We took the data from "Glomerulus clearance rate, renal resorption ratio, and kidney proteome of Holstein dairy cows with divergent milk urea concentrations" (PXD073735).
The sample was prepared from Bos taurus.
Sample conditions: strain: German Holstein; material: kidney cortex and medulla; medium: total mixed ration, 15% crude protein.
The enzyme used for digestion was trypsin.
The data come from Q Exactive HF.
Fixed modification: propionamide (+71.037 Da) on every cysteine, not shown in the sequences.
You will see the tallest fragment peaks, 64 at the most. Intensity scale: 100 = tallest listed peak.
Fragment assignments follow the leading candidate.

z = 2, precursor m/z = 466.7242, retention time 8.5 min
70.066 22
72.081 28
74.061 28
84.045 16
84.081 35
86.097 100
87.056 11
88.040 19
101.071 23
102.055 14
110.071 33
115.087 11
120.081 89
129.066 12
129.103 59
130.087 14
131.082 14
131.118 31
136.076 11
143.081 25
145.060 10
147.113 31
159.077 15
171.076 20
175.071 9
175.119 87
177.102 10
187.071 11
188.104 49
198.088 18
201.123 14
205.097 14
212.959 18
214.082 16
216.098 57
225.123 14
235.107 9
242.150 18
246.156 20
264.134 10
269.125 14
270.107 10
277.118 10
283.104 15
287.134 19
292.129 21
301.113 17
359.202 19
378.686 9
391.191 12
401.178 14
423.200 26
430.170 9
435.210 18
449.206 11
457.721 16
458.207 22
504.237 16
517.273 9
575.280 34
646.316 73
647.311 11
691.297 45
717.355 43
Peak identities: 175.12 (y1), 646.32 (y6), 216.10 (b2), 188.10 (a2), 717.36 (y7), 575.28 (y5), 74.06 (immonium T), 458.21 (precursor-NH3++), 246.16 (y2), 287.13 (b3), 198.09 (b2-H2O), 84.05 (immonium E-H2O), 504.24 (y4), 457.72 (precursor-H2O++), 102.06 (immonium E), 269.13 (b3-H2O), 87.06 (a1), 270.11 (b3-NH3)
Best hit: NTAAAEEAR - very high
Chemical formula: C36H61N13O16; Calculated mass: 931.4359 Da; Error: -2.2 ppm; Intensity explained: 36%; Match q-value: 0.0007; Protein: Importin 5 (IPO5, A0ABI0P597); Residues: 51-59